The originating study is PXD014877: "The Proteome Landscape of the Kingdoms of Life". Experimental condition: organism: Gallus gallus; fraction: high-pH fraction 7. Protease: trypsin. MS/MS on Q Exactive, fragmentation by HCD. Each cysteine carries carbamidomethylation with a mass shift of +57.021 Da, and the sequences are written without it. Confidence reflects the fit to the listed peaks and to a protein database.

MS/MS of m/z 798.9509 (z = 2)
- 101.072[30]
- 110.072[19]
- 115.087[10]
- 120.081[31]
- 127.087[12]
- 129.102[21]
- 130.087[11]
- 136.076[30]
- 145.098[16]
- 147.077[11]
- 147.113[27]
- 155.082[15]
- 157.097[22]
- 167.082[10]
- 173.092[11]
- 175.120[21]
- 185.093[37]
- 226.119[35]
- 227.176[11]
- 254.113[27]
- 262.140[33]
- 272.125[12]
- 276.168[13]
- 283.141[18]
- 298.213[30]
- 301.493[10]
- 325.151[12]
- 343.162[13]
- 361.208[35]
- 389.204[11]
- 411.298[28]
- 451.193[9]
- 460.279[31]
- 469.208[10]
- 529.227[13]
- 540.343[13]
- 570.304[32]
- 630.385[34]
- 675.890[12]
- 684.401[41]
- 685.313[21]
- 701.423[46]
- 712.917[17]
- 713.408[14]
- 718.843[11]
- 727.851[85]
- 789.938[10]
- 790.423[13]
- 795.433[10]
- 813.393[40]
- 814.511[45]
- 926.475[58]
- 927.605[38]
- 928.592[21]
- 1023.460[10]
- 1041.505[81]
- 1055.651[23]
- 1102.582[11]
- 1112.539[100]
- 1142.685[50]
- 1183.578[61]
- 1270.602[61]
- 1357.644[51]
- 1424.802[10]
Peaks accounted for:
  147.113 y1+
  262.140 y2+
  361.208 y3+
  460.279 y4+
  630.385 y6+
  701.423 y7+
  814.511 y8+
  927.605 y9+
  1055.651 y10+
  1142.685 y11+
  684.401 y13++
  1424.802 y14+
  712.917 y14++
  173.092 b2+
  129.102 y1-H2O+
  130.087 y1-NH3+
  675.890 y13-NH3++
  155.082 b2-H2O+
  145.098 a2+
  789.938 prec-H2O++
  226.119 int. AGP
  283.141 int. GPQ
  298.213 int. LLA
  101.072 Q immonium
Sequence: TAGPQSQLLAGIVVDK
Confidence: near certain, 99%
Molecular formula: C70H121N19O23
Error: -0.6 ppm
Explained intensity: 38%
Bonds covered: 12 of 15
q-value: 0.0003
Observed mass: 1595.887 Da
Order not shown by the fragments: T1-A2, P4-Q5, G11-I12
Probably mixed in: GSPSSAADLQDFFTR (2+, m/z 799.88): y1+ 175.120, y2+ 276.168, y4+ 570.304, y6+ 813.393, y7+ 926.475, y8+ 1041.505, y9+ 1112.539, y10+ 1183.578, y12+ 1357.644